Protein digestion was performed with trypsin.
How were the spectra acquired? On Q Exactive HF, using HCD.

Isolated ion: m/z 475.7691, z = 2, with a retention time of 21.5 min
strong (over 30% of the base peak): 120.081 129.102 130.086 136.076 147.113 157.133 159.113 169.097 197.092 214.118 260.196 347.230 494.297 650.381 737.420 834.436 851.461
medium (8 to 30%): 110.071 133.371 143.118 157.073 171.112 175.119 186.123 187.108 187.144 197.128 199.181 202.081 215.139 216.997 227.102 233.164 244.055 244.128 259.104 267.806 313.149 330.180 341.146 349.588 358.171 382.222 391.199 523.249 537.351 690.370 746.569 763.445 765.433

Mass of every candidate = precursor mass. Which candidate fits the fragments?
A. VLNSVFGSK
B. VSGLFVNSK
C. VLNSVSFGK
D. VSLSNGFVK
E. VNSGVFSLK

VNSGVFSLK, option E. Matched ions (b and y): 2 for A, 4 for B, 2 for C, 3 for D and 9 for E.

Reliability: very strong
Marked peaks:
120.081  imm(F)
129.102  y1-H2O+
130.086  y1-NH3+
147.113  y1+
186.123  a2+
197.092  b2-NH3+
202.081  internal-NS
214.118  b2+
244.128  internal-SGV
259.104  internal-NSG
260.196  y2+
330.180  a4+
341.146  b4-NH3+
347.230  y3+
358.171  b4+
391.199  internal-SGVF
494.297  y4+
650.381  y6+
737.420  y7+
834.436  y8-NH3+
851.461  y8+